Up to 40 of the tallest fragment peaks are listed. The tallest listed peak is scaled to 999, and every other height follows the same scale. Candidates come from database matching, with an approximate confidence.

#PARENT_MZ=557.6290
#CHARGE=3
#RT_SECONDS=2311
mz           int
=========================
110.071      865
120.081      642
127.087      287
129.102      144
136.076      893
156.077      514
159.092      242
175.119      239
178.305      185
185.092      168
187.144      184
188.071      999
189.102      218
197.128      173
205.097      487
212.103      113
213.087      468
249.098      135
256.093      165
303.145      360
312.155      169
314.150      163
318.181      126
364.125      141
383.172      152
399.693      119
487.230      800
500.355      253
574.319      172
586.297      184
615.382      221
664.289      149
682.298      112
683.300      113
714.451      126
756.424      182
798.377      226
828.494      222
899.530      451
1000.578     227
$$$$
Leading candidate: SSKLSAVTVPDVPSFH
Certainty: 0.90
Also possible: none in contention
Bond coverage: 6 of 15
Taxon: Scylla paramamosain
Neutral mass: 1669.865 Da
Peak annotations:
110.071 → immonium H
487.230 → y(4)
120.081 → immonium F
156.077 → y(1)
303.145 → y(2)
798.377 → y(7)
586.297 → y(5)
756.424 → b(8)-H2O
574.319 → b(6)
312.155 → int(VPD)
399.693 → y(7)++

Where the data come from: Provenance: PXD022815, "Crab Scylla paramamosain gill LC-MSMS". The origin of the sample is Scylla paramamosain. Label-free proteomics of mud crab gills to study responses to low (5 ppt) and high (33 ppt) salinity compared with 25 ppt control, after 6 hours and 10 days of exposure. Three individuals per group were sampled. Peptides were produced with trypsin as the protease. Acquired on Orbitrap Fusion Lumos with HCD.